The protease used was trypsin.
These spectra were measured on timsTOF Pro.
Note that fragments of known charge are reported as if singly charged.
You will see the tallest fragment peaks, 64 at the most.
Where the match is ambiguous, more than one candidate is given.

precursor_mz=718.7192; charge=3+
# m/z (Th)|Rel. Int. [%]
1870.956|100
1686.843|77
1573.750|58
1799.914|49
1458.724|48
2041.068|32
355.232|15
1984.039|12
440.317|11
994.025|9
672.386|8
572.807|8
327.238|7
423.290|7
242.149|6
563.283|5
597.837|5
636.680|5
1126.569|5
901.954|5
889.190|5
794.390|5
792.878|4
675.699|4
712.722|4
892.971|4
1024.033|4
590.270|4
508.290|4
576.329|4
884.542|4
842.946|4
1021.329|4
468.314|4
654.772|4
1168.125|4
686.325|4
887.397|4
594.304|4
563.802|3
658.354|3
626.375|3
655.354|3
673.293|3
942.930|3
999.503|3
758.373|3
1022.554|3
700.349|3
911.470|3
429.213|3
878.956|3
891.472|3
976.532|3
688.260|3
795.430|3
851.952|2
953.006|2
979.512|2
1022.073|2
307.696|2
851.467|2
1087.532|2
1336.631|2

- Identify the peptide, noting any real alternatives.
  LGLAIIDWEEWRPTWLR - high, 99%

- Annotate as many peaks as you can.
  242.149: GLA internal, 327.238: a4, 355.232: b4, 468.314: b5, 655.354: y5-NH3, 672.386: y5, 712.722: parent-H2O+++, 1126.569: y8-NH3, 1458.724: y10, 1573.750: y11, 1686.843: y12, 1799.914: y13, 1870.956: y14, 1984.039: y15, 2041.068: y16

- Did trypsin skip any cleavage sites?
  No.